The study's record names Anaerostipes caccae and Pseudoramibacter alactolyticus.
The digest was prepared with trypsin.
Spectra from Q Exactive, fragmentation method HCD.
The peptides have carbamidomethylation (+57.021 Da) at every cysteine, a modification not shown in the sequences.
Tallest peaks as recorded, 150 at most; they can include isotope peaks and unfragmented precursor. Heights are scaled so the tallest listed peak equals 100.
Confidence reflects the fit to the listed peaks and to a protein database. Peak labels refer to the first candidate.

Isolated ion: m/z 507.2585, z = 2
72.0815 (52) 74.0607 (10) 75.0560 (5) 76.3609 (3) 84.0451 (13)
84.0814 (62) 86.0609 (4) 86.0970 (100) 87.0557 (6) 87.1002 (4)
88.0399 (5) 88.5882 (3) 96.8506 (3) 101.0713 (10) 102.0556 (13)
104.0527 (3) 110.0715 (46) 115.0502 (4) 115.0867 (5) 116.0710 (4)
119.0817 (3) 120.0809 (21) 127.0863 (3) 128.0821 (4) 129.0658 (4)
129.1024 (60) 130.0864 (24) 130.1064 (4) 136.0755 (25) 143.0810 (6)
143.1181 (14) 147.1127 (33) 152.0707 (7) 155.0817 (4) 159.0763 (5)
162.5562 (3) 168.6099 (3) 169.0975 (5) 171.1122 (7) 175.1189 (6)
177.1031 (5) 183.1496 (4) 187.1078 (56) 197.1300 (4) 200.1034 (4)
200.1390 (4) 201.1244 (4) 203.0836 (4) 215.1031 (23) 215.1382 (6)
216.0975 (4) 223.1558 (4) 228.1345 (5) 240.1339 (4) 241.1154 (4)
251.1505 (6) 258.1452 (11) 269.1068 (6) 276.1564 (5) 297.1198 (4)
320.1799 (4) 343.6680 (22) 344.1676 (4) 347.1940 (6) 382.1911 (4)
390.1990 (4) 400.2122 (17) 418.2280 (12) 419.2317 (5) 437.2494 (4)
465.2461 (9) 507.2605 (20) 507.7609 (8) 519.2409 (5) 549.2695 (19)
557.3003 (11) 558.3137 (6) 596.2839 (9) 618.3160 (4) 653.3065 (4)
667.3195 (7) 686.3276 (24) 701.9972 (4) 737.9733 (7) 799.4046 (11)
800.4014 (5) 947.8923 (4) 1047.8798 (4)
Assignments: 72.0815 is V immonium, 84.0451 is E-H2O immonium, 84.0814 is K-NH3 immonium, 86.0970 is L/I immonium, 87.1002 is L/I immonium 13C, 88.0399 is a1, 102.0556 is E immonium, 104.0527 is M immonium, 110.0715 is H immonium, 115.0867 is internal AA-CO, 129.1024 is y1-H2O, 130.0864 is y1-NH3, 130.1064 is y1-H2O 13C, 143.0810 is internal AA, 147.1127 is y1, 187.1078 is a2, 203.0836 is internal MA, 215.1031 is b2, 223.1558 is internal LH-CO, 251.1505 is internal LH, 258.1452 is y2-H2O, 269.1068 is internal HM, 276.1564 is y2, 343.6680 is y6^2, 344.1676 is y6^2 13C, 347.1940 is y3, 382.1911 is internal LHM, 400.2122 is y7^2, 418.2280 is y4, 419.2317 is y4 13C, 437.2494 is a4, 465.2461 is b4, 507.2605 is precursor^2, 507.7609 is precursor^2 13C, 549.2695 is y5, 596.2839 is b5, 667.3195 is b6, 686.3276 is y6, 799.4046 is y7, 800.4014 is y7 13C
Interpretation: DVLHMAAEK (0.99)
Elemental formula: C43H72N12O14S; Calculated mass: 1012.5012 Da; Matched intensity: 73%; From protein: Cytidylate kinase (ANACAC_00425, B0MA51); Position in protein: 35-43; Taxon: Anaerostipes caccae; Stretches of unproven order: D1-V2